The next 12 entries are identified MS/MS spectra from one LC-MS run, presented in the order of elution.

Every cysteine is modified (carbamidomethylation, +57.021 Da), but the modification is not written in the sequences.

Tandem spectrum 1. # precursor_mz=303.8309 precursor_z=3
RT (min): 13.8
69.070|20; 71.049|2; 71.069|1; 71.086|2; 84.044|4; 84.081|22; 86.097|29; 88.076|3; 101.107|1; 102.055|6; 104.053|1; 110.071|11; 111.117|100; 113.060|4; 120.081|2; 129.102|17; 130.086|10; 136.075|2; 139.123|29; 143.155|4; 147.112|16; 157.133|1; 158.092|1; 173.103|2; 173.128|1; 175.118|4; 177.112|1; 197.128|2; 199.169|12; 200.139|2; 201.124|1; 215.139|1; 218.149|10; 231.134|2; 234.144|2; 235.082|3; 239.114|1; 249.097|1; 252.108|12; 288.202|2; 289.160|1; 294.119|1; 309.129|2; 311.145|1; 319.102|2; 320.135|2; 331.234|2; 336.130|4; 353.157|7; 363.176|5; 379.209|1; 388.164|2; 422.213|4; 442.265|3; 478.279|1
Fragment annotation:
immonium E-H2O 84.044
immonium K-NH3 84.081
immonium L/I 86.097
immonium K 101.107
immonium E 102.055
immonium H 110.071
y1-H2O+ 129.102
y1-NH3+ 130.086
y1+ 147.112
y2-H2O+ 200.139
y2-NH3+ 201.124
y2+ 218.149
b2-NH3+ 235.082
b2+ 252.108
y3+ 331.234
b3-NH3+ 336.130
b3+ 353.157
y4-H2O+ 442.265
What it could be:
1. NHTPEIAK: 0.99
Mass error: -0.8 ppm; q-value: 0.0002

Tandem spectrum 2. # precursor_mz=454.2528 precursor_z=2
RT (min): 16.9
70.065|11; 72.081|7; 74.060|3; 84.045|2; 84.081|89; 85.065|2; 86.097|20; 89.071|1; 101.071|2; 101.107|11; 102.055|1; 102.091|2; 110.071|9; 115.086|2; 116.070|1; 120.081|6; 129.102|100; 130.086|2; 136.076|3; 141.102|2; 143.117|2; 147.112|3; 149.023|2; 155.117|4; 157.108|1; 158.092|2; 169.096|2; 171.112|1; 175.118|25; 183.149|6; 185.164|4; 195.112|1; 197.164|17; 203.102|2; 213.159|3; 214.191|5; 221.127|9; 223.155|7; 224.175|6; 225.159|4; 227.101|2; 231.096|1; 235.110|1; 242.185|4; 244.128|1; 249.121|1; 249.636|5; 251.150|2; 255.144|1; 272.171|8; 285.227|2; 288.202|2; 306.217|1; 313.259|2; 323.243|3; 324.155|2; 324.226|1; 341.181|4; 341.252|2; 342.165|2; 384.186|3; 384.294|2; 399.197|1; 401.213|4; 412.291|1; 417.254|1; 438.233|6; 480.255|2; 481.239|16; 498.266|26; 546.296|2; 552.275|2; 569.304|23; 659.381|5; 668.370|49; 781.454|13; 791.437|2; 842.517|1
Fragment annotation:
a1+ 74.060
immonium E-H2O 84.045
immonium K-NH3 84.081
immonium L/I 86.097
immonium K 101.107
immonium E 102.055
immonium F 120.081
y1-H2O+ 157.108
y1-NH3+ 158.092
y1+ 175.118
a2+ 221.127
b2+ 249.121
y3+ 417.254
y4+ 546.296
y5+ 659.381
What it could be:
1. TFLENKR: 0.90
Mass error: -1.4 ppm; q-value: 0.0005

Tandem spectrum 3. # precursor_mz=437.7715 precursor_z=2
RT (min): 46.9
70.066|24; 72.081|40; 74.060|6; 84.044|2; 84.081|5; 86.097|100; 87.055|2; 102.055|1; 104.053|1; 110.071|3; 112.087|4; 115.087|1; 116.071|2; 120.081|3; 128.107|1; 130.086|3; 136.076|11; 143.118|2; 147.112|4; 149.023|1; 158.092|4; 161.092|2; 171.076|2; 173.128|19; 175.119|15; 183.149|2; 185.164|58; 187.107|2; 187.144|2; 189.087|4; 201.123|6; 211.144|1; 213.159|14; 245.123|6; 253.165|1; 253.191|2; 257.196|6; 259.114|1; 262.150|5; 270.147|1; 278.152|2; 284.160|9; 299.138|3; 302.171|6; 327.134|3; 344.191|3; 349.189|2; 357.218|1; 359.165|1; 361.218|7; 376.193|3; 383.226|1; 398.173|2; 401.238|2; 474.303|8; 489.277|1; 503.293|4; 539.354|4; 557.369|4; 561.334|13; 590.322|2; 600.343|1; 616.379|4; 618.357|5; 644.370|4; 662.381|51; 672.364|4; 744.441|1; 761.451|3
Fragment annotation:
immonium V 72.081
immonium T 74.060
immonium L/I 86.097
immonium R-NH3 112.087
y1-NH3+ 158.092
int(TS-CO) 161.092
int(TS-H2O) 171.076
int(VT-CO) 173.128
y1+ 175.119
a2+ 185.164
int(VS) 187.107
int(TS) 189.087
int(VT) 201.123
b2+ 213.159
y2-NH3+ 245.123
y2+ 262.150
int(TSL-H2O) 284.160
int(TSL) 302.171
y3-NH3+ 344.191
y3+ 361.218
b4-H2O+ 383.226
b4+ 401.238
y4+ 474.303
y5+ 561.334
y6-H2O+ 644.370
y6+ 662.381
y7+ 761.451
What it could be:
1. LVTSLVSR: 0.99
Mass error: +0.1 ppm; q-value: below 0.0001

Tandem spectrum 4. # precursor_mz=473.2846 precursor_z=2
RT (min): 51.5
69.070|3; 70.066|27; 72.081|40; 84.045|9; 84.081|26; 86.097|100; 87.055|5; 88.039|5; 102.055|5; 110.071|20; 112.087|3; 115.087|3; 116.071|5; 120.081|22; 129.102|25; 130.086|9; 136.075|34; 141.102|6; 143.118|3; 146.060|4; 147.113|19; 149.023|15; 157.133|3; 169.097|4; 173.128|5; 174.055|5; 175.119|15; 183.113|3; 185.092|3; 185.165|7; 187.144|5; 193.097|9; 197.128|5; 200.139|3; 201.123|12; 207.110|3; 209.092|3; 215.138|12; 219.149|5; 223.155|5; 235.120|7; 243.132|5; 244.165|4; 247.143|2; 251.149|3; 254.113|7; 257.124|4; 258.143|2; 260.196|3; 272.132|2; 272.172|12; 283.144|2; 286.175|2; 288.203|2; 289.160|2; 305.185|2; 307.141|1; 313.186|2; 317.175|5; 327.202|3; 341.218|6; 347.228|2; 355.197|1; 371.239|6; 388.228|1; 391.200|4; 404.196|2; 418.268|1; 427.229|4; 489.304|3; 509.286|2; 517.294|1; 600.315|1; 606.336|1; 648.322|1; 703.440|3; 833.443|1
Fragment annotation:
immonium E-H2O 84.045
immonium K-NH3 84.081
immonium L/I 86.097
immonium E 102.055
y1-H2O+ 129.102
y1-NH3+ 130.086
y1+ 147.113
y4-NH3++ 201.123
a2+ 215.138
b2+ 243.132
y2+ 260.196
int(TLA) 286.175
y3+ 347.228
y4+ 418.268
y5+ 489.304
y7+ 703.440
What it could be:
1. IETLAASIK: 0.99
Mass error: +0.4 ppm; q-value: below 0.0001

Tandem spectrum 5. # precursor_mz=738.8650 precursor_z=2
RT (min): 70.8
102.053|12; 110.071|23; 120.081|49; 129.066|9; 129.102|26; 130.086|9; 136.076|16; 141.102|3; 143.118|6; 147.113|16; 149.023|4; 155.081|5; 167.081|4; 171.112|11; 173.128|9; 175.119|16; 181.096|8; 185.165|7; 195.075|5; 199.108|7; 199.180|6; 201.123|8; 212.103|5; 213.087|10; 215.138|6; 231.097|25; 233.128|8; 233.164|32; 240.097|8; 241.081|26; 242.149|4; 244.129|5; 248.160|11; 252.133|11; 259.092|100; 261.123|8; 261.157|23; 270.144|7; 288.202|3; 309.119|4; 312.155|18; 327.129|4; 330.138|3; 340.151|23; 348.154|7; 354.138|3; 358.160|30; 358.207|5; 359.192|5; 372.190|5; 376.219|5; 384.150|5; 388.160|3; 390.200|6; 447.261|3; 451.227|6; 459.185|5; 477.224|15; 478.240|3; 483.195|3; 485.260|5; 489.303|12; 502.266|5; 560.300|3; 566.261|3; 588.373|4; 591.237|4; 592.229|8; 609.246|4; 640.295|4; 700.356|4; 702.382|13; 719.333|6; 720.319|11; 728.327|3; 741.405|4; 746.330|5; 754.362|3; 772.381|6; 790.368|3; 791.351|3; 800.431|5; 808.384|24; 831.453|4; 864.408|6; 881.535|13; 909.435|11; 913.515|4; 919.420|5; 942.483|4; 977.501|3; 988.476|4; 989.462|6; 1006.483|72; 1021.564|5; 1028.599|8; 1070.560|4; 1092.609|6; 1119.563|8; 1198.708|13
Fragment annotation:
a1+ 102.053
y1-H2O+ 129.102
y1-NH3+ 130.086
immonium Y 136.076
y1+ 147.113
int(PT-CO) 171.112
int(PT-H2O) 181.096
int(PT) 199.108
a2+ 231.097
int(PY-CO) 233.128
b2-H2O+ 241.081
y2-NH3+ 244.129
int(PTA-H2O) 252.133
b2+ 259.092
int(PY) 261.123
y2+ 261.157
int(PTA) 270.144
b3-H2O+ 340.151
int(PYS) 348.154
b3+ 358.160
y3-H2O+ 372.190
y3+ 390.200
y4+ 477.224
int(PYSEN) 591.237
y5+ 640.295
y6-H2O+ 719.333
y6-NH3+ 720.319
y7-H2O+ 790.368
y7-NH3+ 791.351
y7+ 808.384
y8+ 909.435
y9-H2O+ 988.476
y9-NH3+ 989.462
y9+ 1006.483
y10+ 1119.563
What it could be:
1. EEVLPTAPYSENK: 0.99
Mass error: +0.7 ppm; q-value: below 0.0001

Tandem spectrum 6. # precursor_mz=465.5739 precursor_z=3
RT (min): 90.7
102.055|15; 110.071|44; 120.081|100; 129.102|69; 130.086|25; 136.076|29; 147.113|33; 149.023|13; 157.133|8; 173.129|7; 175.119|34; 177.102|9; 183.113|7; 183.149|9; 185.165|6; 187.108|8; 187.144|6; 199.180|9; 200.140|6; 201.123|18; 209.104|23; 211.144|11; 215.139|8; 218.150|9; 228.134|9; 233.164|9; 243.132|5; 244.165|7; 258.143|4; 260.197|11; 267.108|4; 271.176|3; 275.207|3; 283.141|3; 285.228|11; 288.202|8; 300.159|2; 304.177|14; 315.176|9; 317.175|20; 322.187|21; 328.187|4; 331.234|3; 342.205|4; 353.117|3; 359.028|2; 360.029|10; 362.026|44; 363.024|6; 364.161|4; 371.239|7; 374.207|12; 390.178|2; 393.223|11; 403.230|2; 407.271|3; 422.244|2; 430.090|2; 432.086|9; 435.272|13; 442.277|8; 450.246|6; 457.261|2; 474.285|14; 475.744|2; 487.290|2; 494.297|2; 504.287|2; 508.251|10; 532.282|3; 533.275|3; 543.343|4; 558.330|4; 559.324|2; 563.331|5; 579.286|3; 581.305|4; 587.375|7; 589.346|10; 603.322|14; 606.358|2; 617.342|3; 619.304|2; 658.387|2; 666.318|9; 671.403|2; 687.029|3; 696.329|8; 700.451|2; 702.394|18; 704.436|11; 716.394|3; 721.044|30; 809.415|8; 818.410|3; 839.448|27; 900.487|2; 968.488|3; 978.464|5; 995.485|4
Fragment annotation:
a1+ 102.055
immonium H 110.071
y1+ 175.119
y2-NH3+ 271.176
y2+ 288.202
y3-NH3+ 457.261
y3+ 474.285
y7-H2O++ 475.744
y8++ 533.275
y9-NH3++ 581.305
y4+ 603.322
y5+ 702.394
y6+ 839.448
y7+ 968.488
What it could be:
1. ESLPEHVEWLR: 0.98
Mass error: +0.6 ppm; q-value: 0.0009
Likely also present: HAIIAGFGSDGKPLYIAK, charge 4, m/z 465.26; its peaks: y1+ 147.113, b2+ 209.104, y2+ 218.150, b3+ 322.187, y3+ 331.234, b4+ 435.272, y4+ 494.297, b6+ 563.331, y6+ 704.436

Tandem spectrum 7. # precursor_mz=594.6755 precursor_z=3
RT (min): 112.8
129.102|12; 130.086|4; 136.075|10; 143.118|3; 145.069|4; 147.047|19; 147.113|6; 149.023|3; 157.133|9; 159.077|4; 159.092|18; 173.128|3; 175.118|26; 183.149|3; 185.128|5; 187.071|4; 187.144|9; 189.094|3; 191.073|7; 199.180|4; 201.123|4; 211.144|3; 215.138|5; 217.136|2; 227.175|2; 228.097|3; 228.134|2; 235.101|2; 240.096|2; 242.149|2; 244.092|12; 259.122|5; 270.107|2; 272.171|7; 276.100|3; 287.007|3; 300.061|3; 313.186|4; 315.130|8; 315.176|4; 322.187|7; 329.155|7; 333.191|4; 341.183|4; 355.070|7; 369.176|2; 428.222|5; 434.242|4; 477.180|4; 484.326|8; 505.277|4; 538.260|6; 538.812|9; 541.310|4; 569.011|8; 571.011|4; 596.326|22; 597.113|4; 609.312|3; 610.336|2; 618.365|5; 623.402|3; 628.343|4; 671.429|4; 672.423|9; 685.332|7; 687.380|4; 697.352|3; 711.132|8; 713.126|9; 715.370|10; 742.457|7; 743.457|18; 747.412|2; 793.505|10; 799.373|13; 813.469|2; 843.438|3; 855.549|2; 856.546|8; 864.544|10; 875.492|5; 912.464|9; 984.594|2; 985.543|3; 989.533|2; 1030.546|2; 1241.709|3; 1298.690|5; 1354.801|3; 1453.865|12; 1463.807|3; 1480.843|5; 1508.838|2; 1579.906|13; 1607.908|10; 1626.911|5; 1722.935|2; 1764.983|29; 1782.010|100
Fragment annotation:
immonium W 159.092
y1+ 175.118
int(AGI) 242.149
b3+ 329.155
b4+ 428.222
y4+ 484.326
b5+ 541.310
b6-H2O+ 610.336
y5-NH3+ 623.402
b6+ 628.343
a7+ 687.380
b7-H2O+ 697.352
b7+ 715.370
y7-NH3+ 793.505
y15++ 813.469
y8-NH3+ 864.544
y11+ 1241.709
b12+ 1298.690
y12+ 1354.801
y13+ 1453.865
a14+ 1480.843
b14+ 1508.838
a15+ 1579.906
b15+ 1607.908
p+ 1782.010
What it could be:
1. RGDVLSSWAGIRPLVR: 0.99
Mass error: -0.8 ppm; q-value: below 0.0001

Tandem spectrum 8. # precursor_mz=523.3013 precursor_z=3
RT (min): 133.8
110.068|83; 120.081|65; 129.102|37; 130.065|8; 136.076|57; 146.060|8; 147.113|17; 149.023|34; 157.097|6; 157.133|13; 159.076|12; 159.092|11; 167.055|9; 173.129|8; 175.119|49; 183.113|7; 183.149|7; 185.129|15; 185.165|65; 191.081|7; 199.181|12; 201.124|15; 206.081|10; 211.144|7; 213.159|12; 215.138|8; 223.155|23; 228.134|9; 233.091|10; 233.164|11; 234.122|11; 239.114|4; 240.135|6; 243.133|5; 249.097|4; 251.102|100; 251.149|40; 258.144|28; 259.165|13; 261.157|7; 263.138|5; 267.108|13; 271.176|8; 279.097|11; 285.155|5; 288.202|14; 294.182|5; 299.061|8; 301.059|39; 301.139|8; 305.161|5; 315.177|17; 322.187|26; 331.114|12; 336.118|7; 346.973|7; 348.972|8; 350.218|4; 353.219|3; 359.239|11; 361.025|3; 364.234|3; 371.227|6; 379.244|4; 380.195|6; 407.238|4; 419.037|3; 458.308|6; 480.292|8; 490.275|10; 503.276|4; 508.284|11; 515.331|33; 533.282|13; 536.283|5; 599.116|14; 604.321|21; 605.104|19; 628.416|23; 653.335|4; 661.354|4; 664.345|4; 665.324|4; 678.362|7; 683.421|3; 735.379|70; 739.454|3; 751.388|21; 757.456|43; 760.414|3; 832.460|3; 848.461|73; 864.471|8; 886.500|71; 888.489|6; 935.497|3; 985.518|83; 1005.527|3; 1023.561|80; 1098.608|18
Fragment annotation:
immonium F 120.081
y1+ 175.119
a2+ 185.165
b2+ 213.159
int(SAV-H2O) 240.135
int(SAV) 258.144
int(LGN) 285.155
y2-NH3+ 305.161
y2+ 322.187
int(VLH) 350.218
b4-H2O+ 353.219
int(LHL) 364.234
b4+ 371.227
y5+ 678.362
y6+ 735.379
y7+ 848.461
y8+ 985.518
y9+ 1098.608
What it could be:
1. VISAVLHLGNLEFR: 0.99
Mass error: -3.9 ppm; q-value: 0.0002
Likely also present: DYGVLHEELGVALR, charge 3, m/z 524.28; its peaks: b2+ 279.097, y2+ 288.202, b3+ 336.118, y3+ 359.239, y4+ 458.308, y5+ 515.331, y6+ 628.416, y7+ 757.456, y8+ 886.500, y9+ 1023.561

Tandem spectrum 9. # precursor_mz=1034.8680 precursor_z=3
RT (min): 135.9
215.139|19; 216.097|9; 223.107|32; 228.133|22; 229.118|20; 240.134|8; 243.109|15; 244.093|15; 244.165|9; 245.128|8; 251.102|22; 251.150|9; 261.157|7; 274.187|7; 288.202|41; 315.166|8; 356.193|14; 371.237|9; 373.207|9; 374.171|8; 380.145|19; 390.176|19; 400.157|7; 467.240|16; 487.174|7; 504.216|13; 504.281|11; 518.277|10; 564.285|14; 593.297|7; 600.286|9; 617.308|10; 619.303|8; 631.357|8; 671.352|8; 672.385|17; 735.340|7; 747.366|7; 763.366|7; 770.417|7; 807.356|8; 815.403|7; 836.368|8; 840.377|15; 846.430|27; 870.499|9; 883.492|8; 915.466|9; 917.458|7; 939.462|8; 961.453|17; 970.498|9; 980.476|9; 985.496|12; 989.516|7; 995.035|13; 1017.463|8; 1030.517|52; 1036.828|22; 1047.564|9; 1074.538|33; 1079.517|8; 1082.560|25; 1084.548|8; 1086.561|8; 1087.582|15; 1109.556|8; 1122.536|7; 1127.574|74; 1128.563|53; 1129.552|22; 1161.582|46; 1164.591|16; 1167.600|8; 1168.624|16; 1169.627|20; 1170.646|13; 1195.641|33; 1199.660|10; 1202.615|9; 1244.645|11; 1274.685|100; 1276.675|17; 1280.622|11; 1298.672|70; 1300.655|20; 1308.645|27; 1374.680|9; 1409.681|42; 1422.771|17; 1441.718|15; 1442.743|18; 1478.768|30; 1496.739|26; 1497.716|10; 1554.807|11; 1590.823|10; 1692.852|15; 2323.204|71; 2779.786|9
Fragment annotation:
y2+ 288.202
int(LSN) 315.166
int(QNI) 356.193
b3+ 390.176
y8++ 467.240
b4+ 504.216
y10++ 564.285
b5-NH3+ 600.286
b5+ 617.308
int(PPSHVL) 631.357
y6+ 747.366
y7+ 846.430
y8-H2O+ 915.466
y9+ 1030.517
y10-H2O+ 1109.556
y10+ 1127.574
b20++ 1128.563
b11-NH3+ 1280.622
y13+ 1441.718
y14+ 1554.807
What it could be:
1. NFQNIYPPSHVLHLSNIPPSVTENDIR at M+1: 0.90

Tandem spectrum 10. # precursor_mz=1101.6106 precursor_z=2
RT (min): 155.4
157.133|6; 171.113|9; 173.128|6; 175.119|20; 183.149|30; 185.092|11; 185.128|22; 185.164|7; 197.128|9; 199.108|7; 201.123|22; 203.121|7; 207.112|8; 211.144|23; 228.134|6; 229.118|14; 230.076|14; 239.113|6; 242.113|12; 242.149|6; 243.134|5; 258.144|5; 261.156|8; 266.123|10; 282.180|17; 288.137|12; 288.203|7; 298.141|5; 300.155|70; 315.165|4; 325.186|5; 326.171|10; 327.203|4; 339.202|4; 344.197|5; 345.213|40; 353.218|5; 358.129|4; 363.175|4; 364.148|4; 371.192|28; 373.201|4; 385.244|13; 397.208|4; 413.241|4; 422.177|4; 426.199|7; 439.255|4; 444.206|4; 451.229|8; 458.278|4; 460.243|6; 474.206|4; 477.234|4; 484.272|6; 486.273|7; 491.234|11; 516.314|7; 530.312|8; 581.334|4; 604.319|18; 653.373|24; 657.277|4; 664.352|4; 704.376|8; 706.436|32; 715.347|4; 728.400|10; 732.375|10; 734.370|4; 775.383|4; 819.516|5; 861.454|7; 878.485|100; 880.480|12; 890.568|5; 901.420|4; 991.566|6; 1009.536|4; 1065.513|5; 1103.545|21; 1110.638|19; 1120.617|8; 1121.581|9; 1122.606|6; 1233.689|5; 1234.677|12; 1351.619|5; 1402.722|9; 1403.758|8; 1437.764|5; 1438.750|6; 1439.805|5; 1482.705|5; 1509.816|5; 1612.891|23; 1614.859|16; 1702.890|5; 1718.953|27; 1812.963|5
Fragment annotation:
a2+ 157.133
b2+ 185.128
int(IAG) 242.149
y2-NH3+ 258.144
int(IAP) 282.180
b3+ 300.155
int(IPQ) 339.202
int(APIA) 353.218
int(PQH) 363.175
int(ADIA) 371.192
a4+ 385.244
int(DIAP) 397.208
b4+ 413.241
b5+ 484.272
int(PIAGF) 486.273
int(PQHQ) 491.234
y4+ 516.314
b6+ 581.334
int(PQHQL) 604.319
y5+ 653.373
int(PQHQLQ) 732.375
y7-NH3+ 861.454
y7+ 878.485
y8+ 991.566
y9+ 1120.617
y10+ 1233.689
y12+ 1437.764
y15+ 1718.953
What it could be:
1. LADIAPIAGFIEIPQHQLQK: 0.90
Mass error: -6.4 ppm; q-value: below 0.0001

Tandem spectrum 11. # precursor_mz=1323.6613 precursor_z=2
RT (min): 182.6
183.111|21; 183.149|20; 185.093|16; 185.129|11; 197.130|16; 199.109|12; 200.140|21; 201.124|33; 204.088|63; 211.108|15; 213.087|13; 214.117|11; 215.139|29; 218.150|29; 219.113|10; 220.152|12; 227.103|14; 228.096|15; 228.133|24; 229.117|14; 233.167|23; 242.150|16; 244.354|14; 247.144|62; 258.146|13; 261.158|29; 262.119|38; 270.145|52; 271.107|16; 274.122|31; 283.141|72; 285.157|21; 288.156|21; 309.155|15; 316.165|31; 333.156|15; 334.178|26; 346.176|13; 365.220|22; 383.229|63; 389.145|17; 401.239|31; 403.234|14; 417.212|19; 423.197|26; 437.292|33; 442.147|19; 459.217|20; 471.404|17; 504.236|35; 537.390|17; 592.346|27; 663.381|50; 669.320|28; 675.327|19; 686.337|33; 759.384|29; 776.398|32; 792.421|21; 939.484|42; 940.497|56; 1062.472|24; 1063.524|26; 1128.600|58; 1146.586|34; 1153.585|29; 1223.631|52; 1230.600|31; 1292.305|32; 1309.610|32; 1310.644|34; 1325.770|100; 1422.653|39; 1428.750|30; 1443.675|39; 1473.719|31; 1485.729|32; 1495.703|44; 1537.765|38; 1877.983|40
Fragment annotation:
y2-H2O+ 200.140
y2-NH3+ 201.124
y2+ 218.150
b2+ 247.144
b3-H2O+ 316.165
b3+ 334.178
y5+ 592.346
y6+ 663.381
y7+ 792.421
y8+ 939.484
y11+ 1223.631
What it could be:
1. FVSVTLYGDGAANQGQVFEAFNIAK: 0.90
Mass error: -1.7 ppm; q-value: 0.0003

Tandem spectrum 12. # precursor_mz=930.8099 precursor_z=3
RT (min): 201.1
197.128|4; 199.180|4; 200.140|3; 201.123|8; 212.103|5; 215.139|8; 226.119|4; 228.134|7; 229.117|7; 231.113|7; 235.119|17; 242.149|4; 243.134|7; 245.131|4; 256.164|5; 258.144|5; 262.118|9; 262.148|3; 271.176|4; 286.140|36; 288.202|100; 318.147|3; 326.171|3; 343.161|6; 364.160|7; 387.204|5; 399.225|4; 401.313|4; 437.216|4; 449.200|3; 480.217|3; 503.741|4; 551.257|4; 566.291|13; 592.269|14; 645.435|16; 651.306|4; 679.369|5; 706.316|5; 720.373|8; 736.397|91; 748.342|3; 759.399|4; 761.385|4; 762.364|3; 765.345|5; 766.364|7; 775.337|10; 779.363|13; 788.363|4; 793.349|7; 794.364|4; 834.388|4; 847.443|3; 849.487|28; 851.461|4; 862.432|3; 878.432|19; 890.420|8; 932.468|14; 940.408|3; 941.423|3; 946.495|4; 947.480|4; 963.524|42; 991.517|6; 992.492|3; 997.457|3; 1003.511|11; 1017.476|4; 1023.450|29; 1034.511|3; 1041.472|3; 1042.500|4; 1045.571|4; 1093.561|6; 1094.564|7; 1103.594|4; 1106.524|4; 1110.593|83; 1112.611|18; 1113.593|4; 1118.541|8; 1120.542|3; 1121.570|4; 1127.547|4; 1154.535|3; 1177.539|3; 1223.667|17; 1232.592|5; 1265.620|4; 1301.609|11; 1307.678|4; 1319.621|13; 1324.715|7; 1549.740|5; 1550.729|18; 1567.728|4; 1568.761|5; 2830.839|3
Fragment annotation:
int(TI-H2O) 197.128
int(NL-CO) 200.140
int(LD-CO) 201.123
int(TI) 215.139
int(QP) 226.119
int(NL) 228.134
int(LD) 229.117
int(PH) 235.119
int(LQ) 242.149
int(EL) 243.134
a3+ 258.144
int(FN) 262.118
y2-NH3+ 271.176
b3+ 286.140
y2+ 288.202
int(LDGG) 343.161
int(PHE) 364.160
b4+ 399.225
b8-NH3++ 437.216
int(GIYD) 449.200
b10-NH3++ 551.257
y4+ 566.291
int(PHELD) 592.269
b13-H2O++ 651.306
y5+ 679.369
y6+ 736.397
b7+ 761.385
y7+ 849.487
b8+ 890.420
y8-NH3+ 946.495
y8+ 963.524
b9+ 1003.511
y9-NH3+ 1093.561
y9-NH3+ isotope 1094.564
y9+ 1110.593
b10+ 1118.541
y10+ 1223.667
b12+ 1232.592
b13-H2O+ 1301.609
y11-NH3+ 1307.678
b13+ 1319.621
y11+ 1324.715
b15-H2O+ 1549.740
b15-NH3+ 1550.729
b15+ 1567.728
What it could be:
1. DGLLQPHELDGGSFTIFNLGIYDIR: 0.99
Mass error: +1.9 ppm; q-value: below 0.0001

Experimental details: Sample from Schistosoma mansoni. Sample conditions: material: male head; time: adult, 45 days after mouse infection; sex: male. Proteins were digested with trypsin.